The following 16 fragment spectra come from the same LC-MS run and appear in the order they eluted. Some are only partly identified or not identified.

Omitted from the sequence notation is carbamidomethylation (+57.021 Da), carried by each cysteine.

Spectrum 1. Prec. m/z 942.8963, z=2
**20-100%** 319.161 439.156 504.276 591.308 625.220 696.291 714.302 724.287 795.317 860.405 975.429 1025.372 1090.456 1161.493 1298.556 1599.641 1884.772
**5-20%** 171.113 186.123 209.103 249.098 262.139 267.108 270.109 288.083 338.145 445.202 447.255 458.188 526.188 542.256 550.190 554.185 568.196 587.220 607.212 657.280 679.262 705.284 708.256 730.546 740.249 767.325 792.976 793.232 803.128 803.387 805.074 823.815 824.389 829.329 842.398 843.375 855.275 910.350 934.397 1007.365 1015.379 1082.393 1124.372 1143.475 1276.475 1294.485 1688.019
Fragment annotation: nothing assigned
Proposed peptide: none found

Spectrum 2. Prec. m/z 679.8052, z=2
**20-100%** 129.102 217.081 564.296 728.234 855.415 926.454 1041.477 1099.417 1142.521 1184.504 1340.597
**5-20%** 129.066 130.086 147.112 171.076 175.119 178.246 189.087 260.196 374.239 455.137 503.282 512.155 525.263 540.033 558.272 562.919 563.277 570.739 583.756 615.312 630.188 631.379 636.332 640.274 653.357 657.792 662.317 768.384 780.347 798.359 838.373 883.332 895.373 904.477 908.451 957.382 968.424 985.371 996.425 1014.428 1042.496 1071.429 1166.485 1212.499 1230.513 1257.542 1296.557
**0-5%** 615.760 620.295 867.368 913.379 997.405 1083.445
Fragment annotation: 147.112 (y(1) +K), 260.196 (y(2) +L), 374.239 (y(3) +N), 503.282 (y(4) +E), 631.379 (y(5) +K), 768.384 (y(6) +D(+21.98)), 855.415 (y(7) +S), 926.454 (y(8) +A), 1041.477 (y(9) +D), 1142.521 (y(10) +T), 1257.542 (y(11) +D), 217.081 (b(2) +TD), 728.234 (b(7)), 985.371 (b(9) +KE), 1099.417 (b(10) +N), 1212.499 (b(11) +L), 129.102 (y(1)-H2O), 130.086 (y(1)-NH3), 908.451 (y(8)-H2O), 189.087 (a(2)), 1184.504 (a(11))
Proposed peptide: TDTDASDKENLK with a sodium ion in place of a proton (+21.982 Da); the site is not settled
How sure: 90%

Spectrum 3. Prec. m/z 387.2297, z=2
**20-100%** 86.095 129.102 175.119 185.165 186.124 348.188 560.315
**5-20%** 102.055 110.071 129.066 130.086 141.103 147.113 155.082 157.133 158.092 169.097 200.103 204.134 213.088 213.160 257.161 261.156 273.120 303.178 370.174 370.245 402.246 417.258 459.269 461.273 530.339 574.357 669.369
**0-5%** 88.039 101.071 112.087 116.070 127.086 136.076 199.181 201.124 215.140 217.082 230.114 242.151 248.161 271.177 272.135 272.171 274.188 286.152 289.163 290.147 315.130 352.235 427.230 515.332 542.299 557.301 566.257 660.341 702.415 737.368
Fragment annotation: 147.113 (y(1) +K), 204.134 (y(2) +G), 261.156 (y(3) +G), 348.188 (y(4) +S), 461.273 (y(5) +I), 574.357 (y(6) +I), 702.415 (y(8) +GA), 129.066 (b(2) +AG), 200.103 (b(3) +A), 129.102 (y(1)-H2O), 130.086 (y(1)-NH3), 186.124 (y(2)-H2O), 101.071 (a(2)), 242.151 (int. GAI), 86.095 (imm L/I)
Proposed peptide: AGAIISGGK
How sure: 99%
Explained intensity: 34%
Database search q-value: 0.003
Residues whose order the peaks leave open: none

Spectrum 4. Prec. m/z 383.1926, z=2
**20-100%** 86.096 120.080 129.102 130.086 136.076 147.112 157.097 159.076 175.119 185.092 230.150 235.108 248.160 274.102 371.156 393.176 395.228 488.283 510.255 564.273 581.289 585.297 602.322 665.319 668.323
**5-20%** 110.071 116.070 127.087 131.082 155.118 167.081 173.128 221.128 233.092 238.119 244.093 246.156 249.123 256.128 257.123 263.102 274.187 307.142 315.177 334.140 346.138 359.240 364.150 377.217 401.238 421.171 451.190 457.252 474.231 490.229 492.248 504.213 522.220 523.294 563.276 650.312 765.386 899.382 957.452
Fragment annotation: 147.112 (y(1) +K), 248.160 (y(2) +T), 395.228 (y(3) +F), 510.255 (y(4) +D), 581.289 (y(5) +A), 668.323 (y(6) +S), 185.092 (b(2) +PS), 256.128 (b(3) +A), 371.156 (b(4) +D), 129.102 (y(1)-H2O), 130.086 (y(1)-NH3), 230.150 (y(2)-H2O), 377.217 (y(3)-H2O), 492.248 (y(4)-H2O), 563.276 (y(5)-H2O), 650.312 (y(6)-H2O), 167.081 (b(2)-H2O), 238.119 (b(3)-H2O), 157.097 (a(2)), 131.082 (int. SA-CO), 159.076 (int. SA), 221.128 (int. FT-CO), 235.108 (int. DF-CO), 249.123 (int. FT), 263.102 (int. DF), 274.102 (int. SAD), 334.140 (int. ADF), 346.138 (int. DFT-H2O), 364.150 (int. DFT), 421.171 (int. SADF), 120.080 (imm F)
Proposed peptide: PSADFTK
How sure: 99%
Explained intensity: 64%
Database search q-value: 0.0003
Residues whose order the peaks leave open: none

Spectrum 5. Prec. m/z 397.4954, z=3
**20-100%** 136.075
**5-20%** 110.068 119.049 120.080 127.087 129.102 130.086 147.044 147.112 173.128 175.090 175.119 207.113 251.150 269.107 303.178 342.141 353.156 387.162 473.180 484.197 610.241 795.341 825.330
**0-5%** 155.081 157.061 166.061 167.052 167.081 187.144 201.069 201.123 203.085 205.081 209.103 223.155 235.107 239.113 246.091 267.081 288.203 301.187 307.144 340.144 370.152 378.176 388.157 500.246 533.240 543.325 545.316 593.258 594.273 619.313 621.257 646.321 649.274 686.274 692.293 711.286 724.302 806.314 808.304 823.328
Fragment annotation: 205.081 (y(2) +AD), 342.141 (y(3) +H), 473.180 (y(4) +M), 610.241 (y(5) +H), 711.286 (y(6) +T), 825.330 (y(7) +N), 235.107 (b(2) +YA), 808.304 (y(7)-NH3), 207.113 (a(2)), 340.144 (int. MHA), 353.156 (int. NTH), 370.152 (int. THM), 484.197 (int. MNTH), 136.075 (imm Y)
Proposed peptide: YAMNTHMHAD
How sure: 98%
Explained intensity: 39%
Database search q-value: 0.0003
Residues whose order the peaks leave open: Y1-A2, A9-D10

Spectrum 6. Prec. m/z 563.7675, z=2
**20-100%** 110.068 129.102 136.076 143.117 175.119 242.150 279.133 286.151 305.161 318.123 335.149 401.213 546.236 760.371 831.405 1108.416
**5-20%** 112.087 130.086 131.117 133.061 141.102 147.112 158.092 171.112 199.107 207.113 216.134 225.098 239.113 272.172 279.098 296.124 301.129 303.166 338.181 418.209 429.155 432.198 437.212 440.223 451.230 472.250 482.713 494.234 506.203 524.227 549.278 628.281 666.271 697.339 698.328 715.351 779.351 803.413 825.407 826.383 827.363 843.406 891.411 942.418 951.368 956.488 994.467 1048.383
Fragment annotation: 133.061 (y(1) +N), 296.124 (y(2) +Y), 239.113 (b(2) +TH), 338.181 (b(3) +V), 549.278 (b(6) +GPG), 760.371 (b(8) +PN), 831.405 (b(9) +A), 994.467 (b(10) +Y), 279.098 (y(2)-NH3), 803.413 (a(9)), 437.212 (int. PGPNA), 110.068 (imm H), 136.076 (imm Y)
Proposed peptide: THVGPGPNAYN
How sure: 99%
Explained intensity: 24%
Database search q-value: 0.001
Residues whose order the peaks leave open: T1-H2, G4-G6, P7-N8

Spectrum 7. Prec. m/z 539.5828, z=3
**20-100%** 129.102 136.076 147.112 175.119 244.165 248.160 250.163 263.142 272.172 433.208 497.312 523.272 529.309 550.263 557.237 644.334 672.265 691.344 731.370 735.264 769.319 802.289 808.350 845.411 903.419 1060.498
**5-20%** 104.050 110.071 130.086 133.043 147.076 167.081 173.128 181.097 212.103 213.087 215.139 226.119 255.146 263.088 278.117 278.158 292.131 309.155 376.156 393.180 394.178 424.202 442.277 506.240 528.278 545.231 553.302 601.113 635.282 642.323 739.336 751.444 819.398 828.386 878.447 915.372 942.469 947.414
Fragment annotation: 175.119 (y(1) +R), 272.172 (y(2) +P), 442.277 (y(4) +AV), 529.309 (y(5) +S), 644.334 (y(6) +N(+0.98)), 731.370 (y(7) +S), 845.411 (y(8) +N), 942.469 (y(9) +P), 255.146 (y(2)-NH3), 828.386 (y(8)-NH3)
Proposed peptide: EAAMGQSPNSN(+0.98)SAVPR
How sure: 99%
Explained intensity: 18%
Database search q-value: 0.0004
Residues whose order the peaks leave open: E1-S7, A13-V14

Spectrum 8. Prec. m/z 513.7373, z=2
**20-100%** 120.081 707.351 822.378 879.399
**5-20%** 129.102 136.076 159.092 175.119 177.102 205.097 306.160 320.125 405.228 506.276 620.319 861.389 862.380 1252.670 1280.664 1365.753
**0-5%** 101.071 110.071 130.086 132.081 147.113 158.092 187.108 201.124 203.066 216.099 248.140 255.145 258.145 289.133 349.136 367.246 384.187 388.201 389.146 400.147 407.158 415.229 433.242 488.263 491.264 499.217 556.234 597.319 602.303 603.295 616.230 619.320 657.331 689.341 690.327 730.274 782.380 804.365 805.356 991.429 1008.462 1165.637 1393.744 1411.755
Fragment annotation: 147.113 (y(1) +K), 433.242 (y(4) +GTQ), 619.320 (y(5) +W), 782.380 (y(6) +Y), 407.158 (b(3) +QDY), 129.102 (y(1)-H2O), 130.086 (y(1)-NH3), 258.145 (y(2)-NH3), 415.229 (y(4)-H2O), 602.303 (y(5)-NH3), 879.399 (y(7)-H2O), 389.146 (b(3)-H2O), 101.071 (a(1)), 216.099 (a(2)), 136.076 (imm Y), 159.092 (imm W), 620.319 (y(5) M+1)
Proposed peptide: QDYWGTQK at M+1
How sure: 95%
Explained intensity: 30%
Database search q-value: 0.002
Residues whose order the peaks leave open: Q1-D2, G5-Q7

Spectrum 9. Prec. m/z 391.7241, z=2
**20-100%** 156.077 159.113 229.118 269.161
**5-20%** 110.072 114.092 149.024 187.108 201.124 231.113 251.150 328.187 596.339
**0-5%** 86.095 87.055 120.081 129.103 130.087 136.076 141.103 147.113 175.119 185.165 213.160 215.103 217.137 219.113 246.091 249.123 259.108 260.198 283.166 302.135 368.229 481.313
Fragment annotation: 156.077 (y(1) +H), 269.161 (y(2) +I), 368.229 (y(3) +V), 481.313 (y(4) +L), 596.339 (y(5) +D), 187.108 (b(2) +SV), 302.135 (b(3) +D), 251.150 (y(2)-H2O), 159.113 (a(2)), 185.165 (int. LV-CO), 201.124 (int. DL-CO), 213.160 (int. LV), 215.103 (int. VD), 229.118 (int. DL), 328.187 (int. VDL), 86.095 (imm L/I), 110.072 (imm H)
Proposed peptide: SVDLVIH
How sure: 98%
Explained intensity: 82%
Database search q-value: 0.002
Residues whose order the peaks leave open: S1-V2

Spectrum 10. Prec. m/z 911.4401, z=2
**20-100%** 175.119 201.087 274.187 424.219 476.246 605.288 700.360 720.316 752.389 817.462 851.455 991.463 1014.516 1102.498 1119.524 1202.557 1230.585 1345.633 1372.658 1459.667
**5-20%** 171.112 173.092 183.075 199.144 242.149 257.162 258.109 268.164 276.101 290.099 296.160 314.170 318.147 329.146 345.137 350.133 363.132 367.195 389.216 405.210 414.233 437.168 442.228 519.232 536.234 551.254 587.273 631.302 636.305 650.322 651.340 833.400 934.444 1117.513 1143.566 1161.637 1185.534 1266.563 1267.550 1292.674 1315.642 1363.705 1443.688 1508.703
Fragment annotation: 175.119 (y(1) +R), 405.210 (y(3) +TE), 476.246 (y(4) +A), 605.288 (y(5) +E), 720.316 (y(6) +D), 833.400 (y(7) +L), 934.444 (y(8) +T), 991.463 (y(9) +G), 1119.524 (y(10) +Q), 1266.563 (y(11) +M(+15.99)), 201.087 (b(2) +EA), 314.170 (b(3) +L), 442.228 (b(5) +AG), 1345.633 (b(13)), 587.273 (y(5)-H2O), 1102.498 (y(10)-NH3), 1202.557 (y(11)-CH4SO), 1315.642 (y(12)-CH4SO), 183.075 (b(2)-H2O), 296.160 (b(3)-H2O), 367.195 (b(4)-H2O), 424.219 (b(5)-H2O), 173.092 (a(2)), 414.233 (a(5)), 171.112 (int. GI), 242.149 (int. LAG), 276.101 (int. M(+15.99)Q), 318.147 (int. GIM(+15.99))
Proposed peptide: EALAGIM(+15.99)QGTLDEATER at M+1
How sure: 99%
Explained intensity: 52%
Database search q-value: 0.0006
Residues whose order the peaks leave open: E1-A2, A4-G5, T15-E16

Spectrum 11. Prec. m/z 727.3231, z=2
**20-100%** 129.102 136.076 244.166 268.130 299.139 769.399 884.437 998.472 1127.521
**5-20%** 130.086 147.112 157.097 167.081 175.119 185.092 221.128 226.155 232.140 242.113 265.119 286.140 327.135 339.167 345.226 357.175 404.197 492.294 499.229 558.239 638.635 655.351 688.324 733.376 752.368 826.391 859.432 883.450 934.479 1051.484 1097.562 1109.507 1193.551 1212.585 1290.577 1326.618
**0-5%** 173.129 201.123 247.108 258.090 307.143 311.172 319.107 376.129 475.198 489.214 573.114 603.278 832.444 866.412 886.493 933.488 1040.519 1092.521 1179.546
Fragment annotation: 175.119 (y(1) +R), 232.140 (y(2) +G), 345.226 (y(3) +L), 492.294 (y(4) +F), 655.351 (y(5) +Y), 769.399 (y(6) +N), 883.450 (y(7) +N), 998.472 (y(8) +N(+0.98)), 1127.521 (y(9) +E), 1290.577 (y(10) +Y), 327.135 (b(2) +YY), 752.368 (y(6)-NH3), 866.412 (y(7)-NH3), 1109.507 (y(9)-H2O), 299.139 (a(2)), 136.076 (imm Y)
Proposed peptide: YYEN(+0.98)NNYFLGR
How sure: 85%
Other possibilities: YYENN(+0.98)NYFLGR - 15%
The doubt is over which residue is modified.
Explained intensity: 52%
Residues whose order the peaks leave open: none

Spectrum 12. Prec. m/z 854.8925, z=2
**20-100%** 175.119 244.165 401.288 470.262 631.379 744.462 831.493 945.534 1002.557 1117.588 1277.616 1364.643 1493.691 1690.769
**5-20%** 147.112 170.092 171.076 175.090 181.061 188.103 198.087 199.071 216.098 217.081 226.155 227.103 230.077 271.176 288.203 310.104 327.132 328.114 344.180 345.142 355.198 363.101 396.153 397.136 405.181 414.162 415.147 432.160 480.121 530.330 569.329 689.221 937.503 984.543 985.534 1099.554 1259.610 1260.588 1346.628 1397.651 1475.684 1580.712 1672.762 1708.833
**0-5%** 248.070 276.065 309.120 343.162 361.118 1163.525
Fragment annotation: 175.119 (y(1) +R), 288.203 (y(2) +I), 401.288 (y(3) +L), 530.330 (y(4) +E), 631.379 (y(5) +T), 744.462 (y(6) +I), 831.493 (y(7) +S), 945.534 (y(8) +N), 1002.557 (y(9) +G), 1117.588 (y(10) +N(+0.98)), 1277.616 (y(11) +C), 1364.643 (y(12) +S), 1493.691 (y(13) +E), 1580.712 (y(14) +S), 216.098 (b(2) +QS), 345.142 (b(3) +E), 271.176 (y(2)-NH3), 984.543 (y(9)-H2O), 985.534 (y(9)-NH3), 1259.610 (y(11)-H2O), 1260.588 (y(11)-NH3), 1346.628 (y(12)-H2O), 1475.684 (y(13)-H2O), 198.087 (b(2)-H2O), 199.071 (b(2)-NH3), 327.132 (b(3)-H2O), 328.114 (b(3)-NH3), 414.162 (b(4)-H2O), 415.147 (b(4)-NH3), 689.221 (b(6)-H2O), 188.103 (a(2)), 217.081 (int. SE), 248.070 (int. SC), 276.065 (int. CN(+0.98)), 344.180 (int. ITE)
Proposed peptide: QSESCN(+0.98)GNSITELIR
How sure: 99%
Explained intensity: 66%
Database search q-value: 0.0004
Residues whose order the peaks leave open: none

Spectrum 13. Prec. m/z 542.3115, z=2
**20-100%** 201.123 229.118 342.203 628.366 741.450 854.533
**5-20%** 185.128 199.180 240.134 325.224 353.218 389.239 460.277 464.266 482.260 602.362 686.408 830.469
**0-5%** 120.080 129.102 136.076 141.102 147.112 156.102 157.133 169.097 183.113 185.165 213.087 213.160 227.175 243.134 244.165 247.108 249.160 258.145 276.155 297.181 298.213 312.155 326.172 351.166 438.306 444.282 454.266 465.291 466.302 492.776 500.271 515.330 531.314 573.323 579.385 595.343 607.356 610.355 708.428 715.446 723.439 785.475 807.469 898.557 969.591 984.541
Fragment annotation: 515.330 (y(5)), 602.362 (y(6) +S), 715.446 (y(7) +L), 830.469 (y(8) +N(+0.98)), 464.266 (y(9)^2 +P), 984.541 (y(10) +G), 492.776 (y(10)^2), 482.260 (b(5)), 351.166 (b(4)-H2O), 129.102 (a(2)), 454.266 (a(5))
Proposed peptide: VGPN(+0.98)LSGLIGR
How sure: 85%
Explained intensity: 12%
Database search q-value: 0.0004
Residues whose order the peaks leave open: G7-R11

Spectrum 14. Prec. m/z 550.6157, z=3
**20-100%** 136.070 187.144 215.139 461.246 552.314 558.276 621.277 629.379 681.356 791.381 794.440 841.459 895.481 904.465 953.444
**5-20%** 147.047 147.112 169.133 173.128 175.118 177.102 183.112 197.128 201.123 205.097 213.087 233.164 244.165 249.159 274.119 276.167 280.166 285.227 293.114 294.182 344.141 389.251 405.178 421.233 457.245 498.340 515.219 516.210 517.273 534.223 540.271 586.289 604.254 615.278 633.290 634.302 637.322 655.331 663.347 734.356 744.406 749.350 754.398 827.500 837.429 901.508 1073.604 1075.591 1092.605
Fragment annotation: 175.118 (y(1) +R), 276.167 (y(2) +T), 461.246 (y(4) +GQ), 621.277 (y(5) +C), 734.356 (y(6) +I), 791.381 (y(7) +G), 904.465 (y(8) +L), 405.178 (b(3) +QFE), 534.223 (b(4) +Q(+0.98)), 633.290 (b(5) +V), 604.254 (y(5)-NH3), 516.210 (b(4)-H2O), 615.278 (b(5)-H2O)
Proposed peptide: QFEQ(+0.98)VLLGICGQTR
How sure: 60%
Other possibilities: Q(+0.98)FEQVLLGICGQTR - 35%
The doubt is over which residue is modified.

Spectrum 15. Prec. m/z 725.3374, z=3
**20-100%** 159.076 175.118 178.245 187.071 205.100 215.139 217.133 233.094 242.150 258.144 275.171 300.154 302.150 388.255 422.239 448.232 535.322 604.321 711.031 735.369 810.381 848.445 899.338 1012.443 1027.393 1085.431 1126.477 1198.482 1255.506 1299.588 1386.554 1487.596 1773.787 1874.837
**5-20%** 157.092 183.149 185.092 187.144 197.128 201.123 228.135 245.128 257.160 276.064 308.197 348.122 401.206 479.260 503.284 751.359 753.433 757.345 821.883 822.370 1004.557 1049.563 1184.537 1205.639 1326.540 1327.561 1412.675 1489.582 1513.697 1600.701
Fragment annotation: 275.171 (y(2) +QK), 388.255 (y(3) +I), 503.284 (y(4) +D), 604.321 (y(5) +T), 735.369 (y(6) +M), 848.445 (y(7) +I), 1299.588 (y(11)), 1412.675 (y(12) +L), 1513.697 (y(13) +T), 821.883 (y(14)^2 +E), 1773.787 (y(15) +M), 1874.837 (y(16) +T), 187.071 (b(2) +DA), 300.154 (b(3) +I), 401.206 (b(4) +T), 1012.443 (b(9)), 1198.482 (b(11) +AD), 1326.540 (b(12) +Q), 257.160 (y(2)-H2O), 258.144 (y(2)-NH3), 159.076 (a(2)), 187.144 (int. IT-CO), 197.128 (int. IT-H2O), 205.100 (int. TM-CO), 215.139 (int. IT), 233.094 (int. TM), 242.150 (int. QI), 348.122 (int. MTD)
Proposed peptide: DAITMETLDADQIMTDIQK with a sodium ion in place of a proton (+21.982 Da); the site is not settled
How sure: 90%

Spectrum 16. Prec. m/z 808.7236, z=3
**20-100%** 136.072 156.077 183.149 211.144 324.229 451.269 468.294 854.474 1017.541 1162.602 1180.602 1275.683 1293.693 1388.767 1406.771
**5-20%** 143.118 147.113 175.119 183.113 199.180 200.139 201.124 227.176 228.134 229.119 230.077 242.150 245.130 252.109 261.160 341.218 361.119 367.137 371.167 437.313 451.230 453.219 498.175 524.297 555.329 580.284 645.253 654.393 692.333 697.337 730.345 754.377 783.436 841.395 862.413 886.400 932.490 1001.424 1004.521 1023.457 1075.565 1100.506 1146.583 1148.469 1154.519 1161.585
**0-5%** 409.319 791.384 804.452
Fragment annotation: 175.119 (y(1) +R), 754.377 (y(6)), 1100.506 (y(9) +NTM), 692.333 (b(6)), 1023.457 (b(9)-NH3)
Proposed peptide: KETADFFNSVALNTMESISYR at M+1
How sure: 40%

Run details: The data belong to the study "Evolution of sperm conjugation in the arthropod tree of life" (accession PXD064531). Sample details: organism: Cuerna striata; material: spermatostyles (pooled from several males); extract: SDS-PAGE gel slice, in-gel tryptic digest; fraction: gel slice 4. The protease here was trypsin. Instrument: Orbitrap Fusion Lumos.